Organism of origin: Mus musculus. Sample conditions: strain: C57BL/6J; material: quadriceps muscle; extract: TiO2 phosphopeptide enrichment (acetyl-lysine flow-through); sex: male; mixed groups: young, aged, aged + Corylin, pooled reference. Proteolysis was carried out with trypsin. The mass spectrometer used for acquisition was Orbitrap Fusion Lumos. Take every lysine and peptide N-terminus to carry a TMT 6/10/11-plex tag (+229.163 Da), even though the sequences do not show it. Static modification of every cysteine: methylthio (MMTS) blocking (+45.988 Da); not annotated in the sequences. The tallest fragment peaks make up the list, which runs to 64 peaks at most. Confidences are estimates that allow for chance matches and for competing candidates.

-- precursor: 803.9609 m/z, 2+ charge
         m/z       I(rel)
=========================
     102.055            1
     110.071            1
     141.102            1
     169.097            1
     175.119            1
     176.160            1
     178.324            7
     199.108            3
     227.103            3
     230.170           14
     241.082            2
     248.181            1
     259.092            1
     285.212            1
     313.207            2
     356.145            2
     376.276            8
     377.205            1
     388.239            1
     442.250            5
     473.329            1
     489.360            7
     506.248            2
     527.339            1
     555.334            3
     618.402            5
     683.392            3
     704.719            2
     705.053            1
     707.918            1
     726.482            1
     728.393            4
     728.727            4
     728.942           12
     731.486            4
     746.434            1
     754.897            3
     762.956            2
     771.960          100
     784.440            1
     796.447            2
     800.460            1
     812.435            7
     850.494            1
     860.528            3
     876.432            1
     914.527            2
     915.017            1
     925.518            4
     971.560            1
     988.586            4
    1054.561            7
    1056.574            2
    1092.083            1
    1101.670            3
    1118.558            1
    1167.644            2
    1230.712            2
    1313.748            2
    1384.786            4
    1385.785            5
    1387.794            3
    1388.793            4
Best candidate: M[+15.9949]ELQEIQ[+0.9840]LK
ID confidence: 50%
Lower-ranked matches: M[+15.9949]EIQEIQ[+0.9840]LK (confidence 50%)
The sequence fits with Ile and with Leu.
Measured neutral mass: 1605.907 Da
What each peak is for the leading candidate: [(376.28, "y1"), (489.36, "y2"), (618.40, "y3"), (731.49, "y4"), (860.53, "y5"), (988.59, "y6"), (1101.67, "y7"), (1230.71, "y8"), (377.21, "b1"), (506.25, "b2"), (876.43, "b5"), (1118.56, "b7"), (971.56, "y6-NH3"), (442.25, "b2-CH4SO"), (555.33, "b3-CH4SO"), (683.39, "b4-CH4SO"), (812.44, "b5-CH4SO"), (925.52, "b6-CH4SO"), (1054.56, "b7-CH4SO"), (1167.64, "b8-CH4SO"), (771.96, "parent-CH4SO²⁺"), (102.06, "imm E"), (230.17, "tag ion")]